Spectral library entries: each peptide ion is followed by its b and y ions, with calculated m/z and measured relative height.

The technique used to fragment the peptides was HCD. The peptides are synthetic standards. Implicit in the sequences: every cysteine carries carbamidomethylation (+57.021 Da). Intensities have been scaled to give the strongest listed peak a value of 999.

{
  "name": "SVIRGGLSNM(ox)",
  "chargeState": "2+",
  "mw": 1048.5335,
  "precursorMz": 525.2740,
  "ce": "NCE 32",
  "mzs": [166.053, 884.495, 683.420, 770.452, 187.108, 280.096, 863.440, 456.293, 570.336, 367.128, 442.751, 750.356, 513.314],
  "intensities": [999, 480, 290, 200, 110, 110, 110, 70, 70, 40, 40, 40, 20],
  "ann": ["y1", "b9", "b7", "b8", "b2", "y2", "y8", "b4", "b6", "y3", "b9^2+", "y7", "b5"]
}

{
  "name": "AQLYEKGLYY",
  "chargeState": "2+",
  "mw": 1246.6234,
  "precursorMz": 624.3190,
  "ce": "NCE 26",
  "mzs": [200.103, 1048.535, 182.081, 935.451, 903.493, 1066.557, 345.145, 313.187, 772.388, 643.345, 790.409, 524.771, 605.293, 533.782],
  "intensities": [999, 969, 949, 639, 460, 430, 340, 250, 210, 170, 90, 80, 70, 50],
  "ann": ["b2", "y8", "y1", "y7", "b8", "b9", "y2", "b3", "y6", "y5", "b7", "y8^2+", "b5", "b9^2+"]
}

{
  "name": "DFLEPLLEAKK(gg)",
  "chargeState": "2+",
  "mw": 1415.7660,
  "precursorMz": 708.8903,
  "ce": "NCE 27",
  "mzs": [912.551, 263.103, 376.187, 456.779, 505.229, 1041.594, 589.330, 702.414, 460.288, 389.251, 261.156, 1154.678, 815.499, 521.301, 828.450, 577.843, 715.366, 957.493],
  "intensities": [999, 340, 300, 190, 150, 150, 80, 80, 70, 50, 40, 40, 30, 20, 20, 10, 10, 10],
  "ann": ["y7", "b2", "b3", "y7^2+", "b4", "y8", "y4", "y5", "y3", "y2", "y1", "y9", "y6", "y8^2+", "b7", "y9^2+", "b6", "b8"]
}

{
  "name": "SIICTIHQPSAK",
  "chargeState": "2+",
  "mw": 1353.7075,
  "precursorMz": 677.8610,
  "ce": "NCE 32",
  "mzs": [577.803, 201.123, 1041.515, 402.235, 667.352, 521.261, 1154.599, 881.484, 780.436, 953.487, 147.113, 218.150, 314.207, 530.293, 1208.609],
  "intensities": [999, 969, 819, 699, 599, 460, 460, 450, 290, 200, 180, 160, 160, 130, 90],
  "ann": ["y10^2+", "b2", "y9", "y4", "y6", "y9^2+", "y10", "y8", "y7", "b8", "y1", "y2", "b3", "y5", "b11"]
}

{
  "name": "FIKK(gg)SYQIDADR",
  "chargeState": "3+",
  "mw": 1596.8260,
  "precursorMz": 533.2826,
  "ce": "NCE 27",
  "mzs": [589.294, 476.210, 669.344, 717.353, 361.183, 505.277, 261.160, 725.886, 175.119, 605.297, 1009.547, 441.248, 561.819, 881.488, 295.151, 880.416, 967.448, 290.146, 359.180, 440.712, 619.332, 631.393, 712.364, 1209.586, 181.095, 238.609, 359.716],
  "intensities": [999, 969, 859, 360, 280, 210, 200, 170, 110, 110, 100, 80, 80, 80, 50, 50, 50, 30, 30, 30, 30, 20, 20, 20, 10, 10, 10],
  "ann": ["y5", "y4", "y10^2+", "y6", "y3", "b7^2+", "b2", "y11^2+", "y1", "y9^2+", "b7", "b6^2+", "b8^2+", "b6", "y5^2+", "y7", "y8", "y2", "y6^2+", "y7^2+", "b9^2+", "b4", "b11^2+", "y9", "y3^2+", "y4^2+", "b5^2+"]
}

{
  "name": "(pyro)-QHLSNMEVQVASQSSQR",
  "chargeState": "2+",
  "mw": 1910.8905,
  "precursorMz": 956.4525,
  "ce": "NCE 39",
  "mzs": [249.098, 362.182, 990.496, 763.369, 1089.565, 563.257, 175.119, 692.332, 1218.607, 449.214, 862.438, 694.298, 823.340, 1550.723, 1463.691, 390.210, 477.242, 1349.648],
  "intensities": [999, 310, 220, 190, 190, 170, 140, 140, 120, 110, 100, 90, 90, 80, 60, 50, 50, 50],
  "ann": ["b2", "b3", "y9", "y7", "y10", "b5", "y1", "y6", "y11", "b4", "y8", "b6", "b7", "y14", "y13", "y3", "y4", "y12"]
}

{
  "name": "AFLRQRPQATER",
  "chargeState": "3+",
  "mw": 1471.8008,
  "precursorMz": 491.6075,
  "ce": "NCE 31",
  "mzs": [649.852, 175.119, 493.262, 701.358, 386.732, 219.113, 476.246, 351.182, 585.331, 405.209, 488.298, 499.288, 604.305, 429.233, 534.807, 435.259, 304.162, 332.197, 616.357, 772.458],
  "intensities": [999, 790, 432, 432, 418, 373, 253, 209, 179, 119, 75, 75, 75, 60, 60, 45, 30, 30, 30, 15],
  "ann": ["b11^2+", "y1", "y8^2+", "y6", "b6^2+", "b2", "y4", "y6^2+", "b10^2+", "y3", "b4", "b8^2+", "y5", "y7^2+", "b9^2+", "b7^2+", "y2", "b3", "b5", "b6"]
}

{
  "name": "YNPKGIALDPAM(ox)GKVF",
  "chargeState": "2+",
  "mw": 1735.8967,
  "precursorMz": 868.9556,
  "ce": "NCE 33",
  "mzs": [765.396, 278.114, 972.515, 673.367, 730.403, 560.283, 1234.650, 450.271, 597.307, 1064.544, 1069.568, 393.250, 744.404, 265.155, 880.423, 786.416, 857.488, 503.261, 993.507, 1140.605, 535.287, 1459.798, 570.806, 375.166, 1177.629, 486.761, 668.344, 1287.640, 1344.662, 1362.745, 166.086, 589.318, 681.876, 644.324, 736.882, 787.424],
  "intensities": [999, 699, 480, 310, 310, 270, 250, 230, 190, 170, 130, 120, 120, 110, 110, 100, 100, 90, 90, 90, 70, 70, 60, 50, 50, 40, 40, 40, 40, 40, 30, 30, 30, 20, 20, 20],
  "ann": ["y7", "b2", "b9", "b6", "y14^2+", "b5", "y12", "y4", "y5", "y10", "b10", "y3", "b7", "y2", "y8", "b15^2+", "b8", "b4", "y9", "b11", "b10^2+", "y14", "b11^2+", "b3", "y11", "b9^2+", "y6", "b12", "b13", "y13", "y1", "y11^2+", "y13^2+", "b12^2+", "b14^2+", "y15^2+"]
}

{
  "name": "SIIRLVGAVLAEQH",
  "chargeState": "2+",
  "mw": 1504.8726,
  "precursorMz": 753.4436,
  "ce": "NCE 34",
  "mzs": [156.077, 1222.752, 909.588, 1350.810, 1022.672, 810.520, 1093.709, 284.135, 484.215, 201.123, 413.178, 547.358, 405.763, 455.298, 470.309, 597.299, 682.461, 739.482],
  "intensities": [999, 370, 260, 260, 140, 100, 100, 80, 60, 40, 40, 40, 30, 30, 30, 30, 30, 30],
  "ann": ["y1", "b12", "b9", "b13", "b10", "b8", "b11", "y2", "y4", "b2", "y3", "b11^2+", "b8^2+", "b9^2+", "b4", "y5", "b6", "b7"]
}

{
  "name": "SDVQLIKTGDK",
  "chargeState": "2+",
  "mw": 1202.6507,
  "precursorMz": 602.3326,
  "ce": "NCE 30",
  "mzs": [774.472, 661.388, 501.303, 548.304, 902.531, 203.066, 420.209, 543.277, 885.504, 302.135, 443.256, 430.193, 451.769, 147.113, 319.161, 558.817, 1001.599, 656.361, 262.140],
  "intensities": [999, 819, 799, 579, 500, 410, 400, 350, 340, 330, 320, 280, 250, 220, 200, 200, 100, 90, 60],
  "ann": ["y7", "y6", "y9^2+", "y5", "y8", "b2", "y4", "b5", "b8", "b3", "b8^2+", "b4", "y8^2+", "y1", "y3", "y10^2+", "y9", "b6", "y2"]
}

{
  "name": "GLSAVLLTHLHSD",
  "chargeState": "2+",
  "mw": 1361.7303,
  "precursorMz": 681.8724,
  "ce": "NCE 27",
  "mzs": [935.495, 822.410, 709.326, 596.820, 428.250, 329.182, 1034.563, 358.136, 608.279, 258.145, 541.334, 571.838, 615.354, 171.113, 1005.609, 553.304, 1192.632, 517.785, 471.220, 221.077, 1105.600, 468.251, 654.419, 892.525, 653.362, 755.466, 1142.668, 411.709, 134.045],
  "intensities": [999, 679, 619, 569, 410, 370, 370, 280, 270, 260, 260, 260, 200, 180, 180, 170, 170, 150, 140, 100, 100, 90, 80, 50, 40, 40, 40, 20, 10],
  "ann": ["y8", "y7", "y6", "y11^2+", "b5", "b4", "y9", "y3", "y5", "b3", "b6", "b11^2+", "b12^2+", "b2", "b10", "y10^2+", "y11", "y9^2+", "y4", "y2", "y10", "y8^2+", "b7", "b9", "y12^2+", "b8", "b11", "y7^2+", "y1"]
}

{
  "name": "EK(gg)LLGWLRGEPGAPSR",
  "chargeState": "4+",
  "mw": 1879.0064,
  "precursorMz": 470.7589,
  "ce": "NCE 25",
  "mzs": [359.204, 725.894, 180.106, 648.857, 641.836, 487.262, 262.151, 292.661, 761.412, 520.286, 430.241, 175.119, 485.272, 613.325, 372.188, 215.624, 584.315, 432.907, 463.744, 598.356, 655.377, 698.378, 841.457],
  "intensities": [999, 460, 440, 280, 170, 100, 90, 90, 90, 80, 70, 50, 50, 50, 40, 30, 30, 20, 20, 20, 20, 20, 10],
  "ann": ["y3", "b12^2+", "y3^2+", "b10^2+", "y12^2+", "y5", "y2", "y6^2+", "b13^2+", "y10^2+", "y4", "y1", "b3", "y11^2+", "b2", "y4^2+", "y6", "b10^3+", "y9^2+", "b4", "b5", "y13^2+", "b6"]
}

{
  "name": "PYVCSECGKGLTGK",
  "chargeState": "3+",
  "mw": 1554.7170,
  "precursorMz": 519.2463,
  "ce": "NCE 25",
  "mzs": [648.308, 729.839, 598.774, 261.123, 518.758, 360.192, 410.721, 475.287, 204.134, 820.435, 1036.509, 305.182, 660.404, 147.113, 520.222, 736.297, 475.242, 705.313, 1196.540, 330.706, 603.382, 607.254, 949.477],
  "intensities": [999, 500, 480, 300, 120, 80, 70, 70, 50, 50, 50, 40, 40, 30, 30, 30, 20, 20, 20, 10, 10, 10, 10],
  "ann": ["y12^2+", "y13^2+", "y11^2+", "b2", "y10^2+", "b3", "y8^2+", "y5", "y2", "y8", "y10", "y3", "y7", "y1", "b4", "b6", "y9^2+", "b13^2+", "y11", "y7^2+", "y6", "b5", "y9"]
}